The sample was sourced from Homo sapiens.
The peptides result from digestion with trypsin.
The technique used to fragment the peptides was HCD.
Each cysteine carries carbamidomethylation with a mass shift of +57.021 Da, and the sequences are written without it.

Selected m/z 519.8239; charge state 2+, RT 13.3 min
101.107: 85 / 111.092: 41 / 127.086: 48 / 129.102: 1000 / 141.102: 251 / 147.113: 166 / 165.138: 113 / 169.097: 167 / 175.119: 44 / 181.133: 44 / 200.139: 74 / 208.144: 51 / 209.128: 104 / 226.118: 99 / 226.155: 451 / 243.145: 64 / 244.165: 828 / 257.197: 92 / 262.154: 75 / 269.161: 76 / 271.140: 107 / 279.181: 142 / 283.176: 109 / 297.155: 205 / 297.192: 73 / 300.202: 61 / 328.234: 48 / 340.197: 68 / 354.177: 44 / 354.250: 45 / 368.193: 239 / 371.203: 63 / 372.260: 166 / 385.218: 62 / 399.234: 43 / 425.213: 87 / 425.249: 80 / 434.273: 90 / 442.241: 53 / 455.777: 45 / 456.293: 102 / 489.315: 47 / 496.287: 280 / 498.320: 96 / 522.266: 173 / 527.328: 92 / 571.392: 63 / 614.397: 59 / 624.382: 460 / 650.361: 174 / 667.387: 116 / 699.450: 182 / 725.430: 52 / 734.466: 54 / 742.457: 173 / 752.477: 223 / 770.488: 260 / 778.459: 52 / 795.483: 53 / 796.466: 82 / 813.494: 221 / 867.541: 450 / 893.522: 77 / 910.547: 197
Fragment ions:
- y1, 147.11
- y2, 244.17
- y3, 372.26
- y5, 571.39
- y7, 699.45
- y8, 770.49
- y9, 867.54
- y9(2+), 434.27
- b2, 269.16
- b3, 340.20
- b7, 667.39
- b8, 795.48
- y1-18, 129.10
- y2-18, 226.16
- y3-18, 354.25
- b5-17(2+), 226.12
- b6-17, 522.27
- b7-17, 650.36
- b8-17, 778.46
- int(AGAA), 271.14
- int(PAGA), 297.16
- int(AKK), 328.23
- int(PAGAA), 368.19
- int(PAGAAK), 496.29
- K immonium, 101.11
Putative IDs:
#1 [Carbamyl]-KPAGAAKKPK	65%
#2 KPAGAAK[Carbamyl]KPK	30%
Neutral mass: 1037.633 Da